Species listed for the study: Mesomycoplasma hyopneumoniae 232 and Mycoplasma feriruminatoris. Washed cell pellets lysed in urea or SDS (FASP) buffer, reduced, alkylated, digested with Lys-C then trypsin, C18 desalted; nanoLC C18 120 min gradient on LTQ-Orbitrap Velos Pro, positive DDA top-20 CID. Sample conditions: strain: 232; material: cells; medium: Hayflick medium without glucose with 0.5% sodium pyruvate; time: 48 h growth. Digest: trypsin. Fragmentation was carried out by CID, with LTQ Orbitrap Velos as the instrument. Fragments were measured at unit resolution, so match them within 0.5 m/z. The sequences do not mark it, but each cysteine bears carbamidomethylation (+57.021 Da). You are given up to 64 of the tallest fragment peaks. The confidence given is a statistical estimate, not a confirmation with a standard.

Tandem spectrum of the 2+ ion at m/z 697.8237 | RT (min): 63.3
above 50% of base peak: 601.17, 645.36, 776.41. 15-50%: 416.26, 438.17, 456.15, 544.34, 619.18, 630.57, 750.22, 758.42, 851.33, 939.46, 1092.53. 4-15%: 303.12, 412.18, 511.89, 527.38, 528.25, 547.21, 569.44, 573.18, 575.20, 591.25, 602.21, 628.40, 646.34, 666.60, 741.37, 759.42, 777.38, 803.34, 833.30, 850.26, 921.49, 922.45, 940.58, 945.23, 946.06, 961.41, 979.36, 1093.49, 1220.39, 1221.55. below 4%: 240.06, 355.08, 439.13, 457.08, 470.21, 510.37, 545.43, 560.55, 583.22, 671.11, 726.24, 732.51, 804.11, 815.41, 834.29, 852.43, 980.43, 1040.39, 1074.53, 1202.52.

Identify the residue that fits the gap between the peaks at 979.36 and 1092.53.
Spacing 113.17 -> leucine or isoleucine (L/I), residue mass 113.08.

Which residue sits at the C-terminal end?
Arginine, written R.

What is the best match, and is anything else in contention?
1) (pyro)-QQDTYMTQLQR [0.99]

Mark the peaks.
645.36 y5, 776.41 y6, 601.17 b5-H2O, 619.18 b5, 544.34 y4, 438.17 b4-H2O, 416.26 y3, 939.46 y7, 456.15 b4, 1092.53 b9, 750.22 b6, 758.42 y6-H2O, 851.33 b7, 777.38 y6 isotope, 303.12 y2, 833.30 b7-H2O, 646.34 y5 isotope, 1220.39 b10, 979.36 b8, 961.41 b8-H2O, 628.40 y5-NH3, 921.49 y7-H2O, 1093.49 b9 isotope, 591.25 a5, 527.38 y4-NH3, 1221.55 b10 isotope, 940.58 y7 isotope, 545.43 y4 isotope, 852.43 b7 isotope, 1202.52 b10-H2O, 457.08 b4 isotope, 240.06 b2, 470.21 y7 2+, 1074.53 b9-H2O, 355.08 b3, 980.43 b8 isotope

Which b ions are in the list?
b2, b3, b4, b5, b6, b7, b8, b9 and b10.

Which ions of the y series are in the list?
y2, y3, y4, y5, y6 and y7.

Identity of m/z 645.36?
m/z 645.36: y5, the last 5 residues (TQLQR), charge 1+.

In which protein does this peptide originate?
Pyruvate dehydrogenase E1 component subunit alpha (pdhA, Q601D7, Mesomycoplasma hyopneumoniae), residues 63 to 73.